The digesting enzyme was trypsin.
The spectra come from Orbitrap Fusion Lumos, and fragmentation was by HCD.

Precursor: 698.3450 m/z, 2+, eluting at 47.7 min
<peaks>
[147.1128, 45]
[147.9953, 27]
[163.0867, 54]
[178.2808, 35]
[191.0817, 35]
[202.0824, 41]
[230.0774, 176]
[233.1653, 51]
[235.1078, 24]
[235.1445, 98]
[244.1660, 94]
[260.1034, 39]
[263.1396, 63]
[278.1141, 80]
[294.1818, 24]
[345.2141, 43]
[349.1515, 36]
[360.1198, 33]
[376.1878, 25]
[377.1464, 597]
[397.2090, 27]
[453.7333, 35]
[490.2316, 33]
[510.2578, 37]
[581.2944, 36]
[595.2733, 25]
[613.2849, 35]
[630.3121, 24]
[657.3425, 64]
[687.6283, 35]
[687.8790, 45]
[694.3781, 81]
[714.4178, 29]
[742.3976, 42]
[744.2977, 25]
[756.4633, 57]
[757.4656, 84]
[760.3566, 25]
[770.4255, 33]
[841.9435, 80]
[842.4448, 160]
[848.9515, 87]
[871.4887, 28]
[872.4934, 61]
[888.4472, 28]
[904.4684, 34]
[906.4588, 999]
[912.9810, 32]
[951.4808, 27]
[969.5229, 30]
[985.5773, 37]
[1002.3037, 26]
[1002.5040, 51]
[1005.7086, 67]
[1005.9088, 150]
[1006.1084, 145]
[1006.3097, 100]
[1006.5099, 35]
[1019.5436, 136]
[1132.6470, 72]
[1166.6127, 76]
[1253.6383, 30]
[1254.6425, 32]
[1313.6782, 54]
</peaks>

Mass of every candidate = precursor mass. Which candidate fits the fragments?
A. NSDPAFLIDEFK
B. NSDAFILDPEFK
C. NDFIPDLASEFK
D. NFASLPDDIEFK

Choose C, NDFIPDLASEFK. Matched b and y ion counts: 3 for A, 3 for B, 12 for C and 3 for D.

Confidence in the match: 0.99
Matched peaks: y1 at 147.1128, y2 at 294.1818, y4 at 510.2578, y5 at 581.2944, y6 at 694.3781, y8 at 906.4588, y8²⁺ at 453.7333, y9 at 1019.5436, y10 at 1166.6127, b2 at 230.0774, b3 at 377.1464, b4 at 490.2316, y8-H2O at 888.4472, b3-NH3 at 360.1198, a2 at 202.0824, a3 at 349.1515, internal DFI at 376.1878, internal PDLA at 397.2090, internal PDLASE at 613.2849